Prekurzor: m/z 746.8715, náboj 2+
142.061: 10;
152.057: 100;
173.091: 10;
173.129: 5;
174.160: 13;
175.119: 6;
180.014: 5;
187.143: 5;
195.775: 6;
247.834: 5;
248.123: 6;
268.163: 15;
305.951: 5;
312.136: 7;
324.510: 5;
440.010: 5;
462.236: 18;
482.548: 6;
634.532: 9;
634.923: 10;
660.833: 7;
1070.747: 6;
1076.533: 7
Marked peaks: 462.236 is y3 +WEK | 1076.533 is y8 | 660.833 is y10²⁺ +IM | 173.091 is b2 +AT | 268.163 is b3-H2O
Candidates: {"ATIMEDELKWEK": "90%"}
Calculated monoisotopic mass: 1491.7279 Da
Mass error: +0.3 ppm
Matched intensity: 21%
Bonds covered: 3 of 11
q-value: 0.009
Protein's organism: Caenorhabditis elegans
Order not shown by the fragments: A1-T2, I3-M4, E5-K9, W10-K12

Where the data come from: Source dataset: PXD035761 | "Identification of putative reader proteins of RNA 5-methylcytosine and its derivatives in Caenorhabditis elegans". The sample derives from Caenorhabditis elegans. Experimental condition: material: whole worm lysate, RNA bait pulldown; time: gravid adult; medium: NGM plates with E. coli HB101. Proteolysis: trypsin. MS/MS acquired on Q Exactive. The peak lists were processed by MaxQuant, which moves fragments of known charge to their 1+ m/z.